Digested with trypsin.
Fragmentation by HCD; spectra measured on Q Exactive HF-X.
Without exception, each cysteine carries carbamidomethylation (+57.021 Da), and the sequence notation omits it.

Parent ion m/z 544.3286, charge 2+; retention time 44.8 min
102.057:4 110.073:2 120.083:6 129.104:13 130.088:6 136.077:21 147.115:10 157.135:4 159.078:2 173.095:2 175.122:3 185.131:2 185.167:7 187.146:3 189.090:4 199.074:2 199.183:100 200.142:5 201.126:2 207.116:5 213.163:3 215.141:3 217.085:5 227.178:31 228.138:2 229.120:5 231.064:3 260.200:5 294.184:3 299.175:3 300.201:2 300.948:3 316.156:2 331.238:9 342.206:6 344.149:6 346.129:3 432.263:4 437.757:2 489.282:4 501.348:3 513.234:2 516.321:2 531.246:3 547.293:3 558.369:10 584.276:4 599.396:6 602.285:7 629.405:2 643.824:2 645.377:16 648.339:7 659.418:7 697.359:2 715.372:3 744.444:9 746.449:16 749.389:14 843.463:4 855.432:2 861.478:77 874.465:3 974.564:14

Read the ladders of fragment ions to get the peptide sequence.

A precursor at m/z 544.3286 with charge 2+ means a neutral mass of 1086.643 Da.

Beginning at water plus a proton (19.018), read the y ions from the C-terminus:
y1 147.115: +128.097 = K
y2 260.200: +113.085 = L/I
y3 331.238: +71.038 = A
y5 501.348: +170.110 = a gap consistent with A + V, or G + L/I
y6 558.369: +57.021 = G
y7 659.418: +101.049 = T
y8 746.449: +87.031 = S
y9 861.478: +115.029 = D
y10 974.564: +113.086 = L/I
The whole peptide (MH+) lies 113.09 above the last y ion, matching L/I

Reading from the N-terminal end, the b series starts at a proton (1.007):
b2 227.178: +226.171 = possibly L/I + L/I
b3 342.206: +115.028 = D

Putting the steps together: LLDSTG<170.110>ALK. This is not a full sequence. L is written for L/I.

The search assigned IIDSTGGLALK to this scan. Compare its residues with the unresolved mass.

The gap of 170.110 is GL, calculated 170.106.
Its calculated mass is 1086.628 Da, and the precursor gives 1086.643.

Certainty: 99%
Ions assigned: 147.115 -> y(1) +K | 260.200 -> y(2) +L | 331.238 -> y(3) +A | 501.348 -> y(5) +GL | 558.369 -> y(6) +G | 659.418 -> y(7) +T | 746.449 -> y(8) +S | 861.478 -> y(9) +D | 974.564 -> y(10) +I | 227.178 -> b(2) +II | 342.206 -> b(3) +D | 129.104 -> y(1)-18 | 130.088 -> y(1)-17 | 843.463 -> y(9)-18 | 199.183 -> a(2) | 157.135 -> internal-LA-28 | 159.078 -> internal-TG | 185.131 -> internal-LA | 189.090 -> internal-ST | 201.126 -> internal-ID-28 | 228.138 -> internal-GGL | 229.120 -> internal-ID | 299.175 -> internal-GGLA | 316.156 -> internal-IDS